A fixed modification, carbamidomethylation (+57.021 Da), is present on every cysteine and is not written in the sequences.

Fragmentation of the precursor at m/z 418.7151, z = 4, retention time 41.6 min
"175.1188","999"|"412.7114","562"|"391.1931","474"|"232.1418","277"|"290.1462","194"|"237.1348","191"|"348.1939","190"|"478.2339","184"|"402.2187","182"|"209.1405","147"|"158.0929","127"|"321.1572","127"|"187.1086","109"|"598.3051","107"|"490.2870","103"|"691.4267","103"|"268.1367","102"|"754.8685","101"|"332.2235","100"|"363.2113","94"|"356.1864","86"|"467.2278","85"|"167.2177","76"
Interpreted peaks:
y1: 175.12
b7++: 412.71
y3: 391.19
y2: 290.15
b2: 237.13
b6++: 348.19
b8++: 478.23
a2: 209.14
y1-NH3: 158.09
b3-H2O: 356.19
Sequence: HVHIAHEMLNVTDR - almost certain
PTMs: none
Formula: C71H114N24O21S
Calculated mass: 1670.8311 Da
Precursor error: +0.1 ppm
Explained intensity: 67%
Source protein: NAD-dependent epimerase/dehydratase (Rmet_4804, Q1LDW0)
Protein positions: 48-61
Residues the ladder does not order: H1-V2, H3-H6, L9-V11

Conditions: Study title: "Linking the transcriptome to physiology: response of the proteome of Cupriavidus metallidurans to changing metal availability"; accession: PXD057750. Organism: Cupriavidus metallidurans CH34. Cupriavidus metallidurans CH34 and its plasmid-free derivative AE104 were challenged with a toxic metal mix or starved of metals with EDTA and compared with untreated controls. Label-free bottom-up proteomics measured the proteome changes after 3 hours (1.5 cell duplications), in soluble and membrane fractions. Sample details: medium: Tris-buffered mineral salt medium with sodium gluconate. The peptides result from digestion with trypsin. Mass spectrometer: Orbitrap Exploris 480. Fragmentation method: HCD.